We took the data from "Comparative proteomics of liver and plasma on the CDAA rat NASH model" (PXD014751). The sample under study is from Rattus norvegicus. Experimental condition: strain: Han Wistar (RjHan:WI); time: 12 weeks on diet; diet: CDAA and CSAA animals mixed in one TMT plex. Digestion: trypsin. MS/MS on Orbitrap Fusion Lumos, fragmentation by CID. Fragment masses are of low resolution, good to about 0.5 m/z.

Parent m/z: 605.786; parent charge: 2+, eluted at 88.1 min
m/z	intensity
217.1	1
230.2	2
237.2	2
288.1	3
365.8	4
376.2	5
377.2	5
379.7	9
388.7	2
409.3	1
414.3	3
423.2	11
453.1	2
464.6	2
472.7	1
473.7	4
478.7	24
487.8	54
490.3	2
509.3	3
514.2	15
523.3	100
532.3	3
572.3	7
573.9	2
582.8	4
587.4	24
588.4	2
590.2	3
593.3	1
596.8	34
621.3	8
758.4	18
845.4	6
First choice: [TMT6plex]-NNYHSEAF (99%)
PTMs: a TMT 6/10/11-plex tag on the N-terminus; Formula: C51[13C]4H76N13[15N]O17; Calculated monoisotopic mass: 1209.5617 Da; Intensity explained: 81%; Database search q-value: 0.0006; Order taken from the database: N1-N2
What each peak is:
217.1	1	?
230.2	2	?
237.2	2	y2
288.1	3	?
365.8	4	?
376.2	5	?
377.2	5	y6 2+
379.7	9	b4 2+
388.7	2	?
409.3	1	?
414.3	3	?
423.2	11	b5 2+
453.1	2	?
464.6	2	?
472.7	1	?
473.7	4	?
478.7	24	b6-H2O 2+
487.8	54	b6 2+
490.3	2	?
509.3	3	?
514.2	15	b7-H2O 2+
523.3	100	b7 2+
532.3	3	?
572.3	7	y5-H2O
573.9	2	?
582.8	4	?
587.4	24	?
588.4	2	?
590.2	3	y5
593.3	1	a3
596.8	34	parent-H2O 2+
621.3	8	b3
758.4	18	b4
845.4	6	b5